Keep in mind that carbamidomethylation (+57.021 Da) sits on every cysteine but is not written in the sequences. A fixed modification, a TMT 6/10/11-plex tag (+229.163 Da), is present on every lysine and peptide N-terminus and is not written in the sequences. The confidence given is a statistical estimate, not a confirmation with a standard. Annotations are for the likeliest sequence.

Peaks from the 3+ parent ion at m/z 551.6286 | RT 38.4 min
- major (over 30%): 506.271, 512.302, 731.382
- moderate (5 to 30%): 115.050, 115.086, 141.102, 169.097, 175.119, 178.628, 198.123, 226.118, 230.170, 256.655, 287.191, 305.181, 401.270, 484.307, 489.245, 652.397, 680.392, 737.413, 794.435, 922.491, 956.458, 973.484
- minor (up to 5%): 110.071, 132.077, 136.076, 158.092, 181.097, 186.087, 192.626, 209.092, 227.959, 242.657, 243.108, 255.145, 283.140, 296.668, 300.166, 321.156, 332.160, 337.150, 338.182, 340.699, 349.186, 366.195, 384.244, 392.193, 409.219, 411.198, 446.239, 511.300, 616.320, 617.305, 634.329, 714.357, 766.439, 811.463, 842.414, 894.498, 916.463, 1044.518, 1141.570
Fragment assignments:
m/z 175.119: y1
m/z 338.182: y2
m/z 409.219: y3
m/z 506.271: y4
m/z 634.329: y5
m/z 731.382: y6
m/z 366.195: y6++
m/z 916.463: y8
m/z 973.484: y9
m/z 1044.518: y10
m/z 1141.570: y11
m/z 287.191: b1
m/z 384.244: b2
m/z 512.302: b3
m/z 680.392: b5
m/z 737.413: b6
m/z 794.435: b7
m/z 922.491: b8
m/z 158.092: y1-NH3
m/z 321.156: y2-NH3
m/z 392.193: y3-NH3
m/z 489.245: y4-NH3
m/z 617.305: y5-NH3
m/z 714.357: y6-NH3
m/z 842.414: y7-NH3
m/z 956.458: y9-NH3
m/z 484.307: a3
m/z 652.397: a5
m/z 766.439: a7
m/z 894.498: a8
m/z 115.050: int(GG)
m/z 141.102: int(PA-CO)
m/z 169.097: int(PA)
m/z 186.087: int(GQ)
m/z 198.123: int(PQ-CO)
m/z 226.118: int(PQ)
m/z 243.108: int(GGQ)
m/z 283.140: int(GQP)
m/z 332.160: int(PAY)
m/z 411.198: int(GQPQ)
m/z 136.076: imm(Y)
m/z 230.170: tag ion
Sequence: GPQPAGGQPQPAYR
Certainty: very high
Other possibilities: -
Modified residues: only the fixed ones
Molecular formula: C70[13C]4H114N21[15N]O21
Theoretical neutral mass: 1651.8633 Da
Precursor error: +0.4 ppm
Bond coverage: 13 of 13
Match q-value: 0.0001
Source protein: BRWD3 (BRWD3, Q9VC96)
Species: Drosophila melanogaster
Observed mass: 1651.864 Da
Residues the ladder does not order: none

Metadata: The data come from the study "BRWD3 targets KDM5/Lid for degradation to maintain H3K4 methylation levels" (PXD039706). The sample comes from Drosophila melanogaster. The peptides result from digestion with trypsin. Instrument and fragmentation method: Orbitrap Fusion, HCD.